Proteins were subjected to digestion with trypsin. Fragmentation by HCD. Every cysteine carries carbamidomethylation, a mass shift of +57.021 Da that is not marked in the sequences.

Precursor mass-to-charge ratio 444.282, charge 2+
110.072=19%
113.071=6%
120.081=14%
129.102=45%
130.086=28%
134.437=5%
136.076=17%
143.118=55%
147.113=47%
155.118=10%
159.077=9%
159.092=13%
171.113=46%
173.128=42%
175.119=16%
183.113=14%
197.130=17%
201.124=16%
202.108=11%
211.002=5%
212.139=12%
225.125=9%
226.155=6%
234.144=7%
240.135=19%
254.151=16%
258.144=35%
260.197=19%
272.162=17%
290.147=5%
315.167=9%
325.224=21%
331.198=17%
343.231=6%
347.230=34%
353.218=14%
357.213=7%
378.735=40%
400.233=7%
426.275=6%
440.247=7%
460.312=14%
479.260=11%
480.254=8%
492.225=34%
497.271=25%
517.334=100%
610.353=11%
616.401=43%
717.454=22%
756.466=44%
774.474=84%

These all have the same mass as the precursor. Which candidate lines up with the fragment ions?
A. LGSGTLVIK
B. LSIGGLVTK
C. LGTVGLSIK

C.

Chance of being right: 0.99
Marked peaks: 129.102: y1-H2O, 130.086: y1-NH3, 143.118: a2, 147.113: y1, 159.077: GT internal, 171.113: b2, 173.128: TV-CO internal, 183.113: TV-H2O internal, 201.124: TV internal, 240.135: GTV-H2O internal, 254.151: b3-H2O, 258.144: GTV internal, 260.197: y2, 272.162: b3, 315.167: GTVG internal, 347.230: y3, 353.218: b4-H2O, 357.213: VGLS internal, 378.735: y8-H2O^2, 460.312: y4, 517.334: y5, 610.353: b7-H2O, 616.401: y6, 717.454: y7, 756.466: y8-H2O, 774.474: y8